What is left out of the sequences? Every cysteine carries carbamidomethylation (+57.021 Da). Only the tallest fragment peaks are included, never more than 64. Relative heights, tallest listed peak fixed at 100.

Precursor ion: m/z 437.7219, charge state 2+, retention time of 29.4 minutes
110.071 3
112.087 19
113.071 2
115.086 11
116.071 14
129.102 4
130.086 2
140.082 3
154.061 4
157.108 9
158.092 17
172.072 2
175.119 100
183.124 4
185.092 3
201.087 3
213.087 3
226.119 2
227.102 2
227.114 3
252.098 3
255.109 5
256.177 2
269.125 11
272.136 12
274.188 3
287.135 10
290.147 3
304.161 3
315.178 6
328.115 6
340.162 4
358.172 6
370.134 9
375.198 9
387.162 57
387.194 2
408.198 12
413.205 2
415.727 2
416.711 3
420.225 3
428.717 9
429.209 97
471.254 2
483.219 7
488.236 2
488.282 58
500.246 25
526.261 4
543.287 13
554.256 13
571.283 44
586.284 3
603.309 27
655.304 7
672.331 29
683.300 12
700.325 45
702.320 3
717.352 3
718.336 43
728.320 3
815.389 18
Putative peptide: RDDLAER (firm)
PTMs: none | Calculated monoisotopic mass: 873.4304 Da | Precursor error: -1.4 ppm | Backbone bonds with an ion: 6 of 6 | From protein: SsrA-binding protein (smpB, A0A857DML6) | Position in protein: 132-138 | Organism: Dehalobacter restrictus | Neutral mass: 873.429 Da | Order taken from the database: none
Fragment assignments:
| m/z | ion |
|---|---|
| 112.087 | immonium R-NH3 |
| 157.108 | y1-H2O |
| 158.092 | y1-NH3 |
| 175.119 | y1 |
| 201.087 | int(AE) |
| 255.109 | b2-NH3 |
| 272.136 | b2 |
| 287.135 | y2-NH3 |
| 304.161 | y2 |
| 358.172 | y3-NH3 |
| 370.134 | b3-NH3 |
| 375.198 | y3 |
| 387.162 | b3 |
| 428.717 | precursor-H2O 2+ |
| 429.209 | precursor-NH3 2+ |
| 471.254 | y4-NH3 |
| 483.219 | b4-NH3 |
| 488.282 | y4 |
| 500.246 | b4 |
| 543.287 | a5 |
| 554.256 | b5-NH3 |
| 571.283 | b5 |
| 586.284 | y5-NH3 |
| 603.309 | y5 |
| 672.331 | a6 |
| 683.300 | b6-NH3 |
| 700.325 | b6 |
| 718.336 | y6 |

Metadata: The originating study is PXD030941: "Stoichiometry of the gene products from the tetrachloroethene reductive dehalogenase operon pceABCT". The sample is from Dehalobacter restrictus. Digestion enzyme: trypsin. The instrument in this experiment was Orbitrap Exploris 480; ions were fragmented by HCD.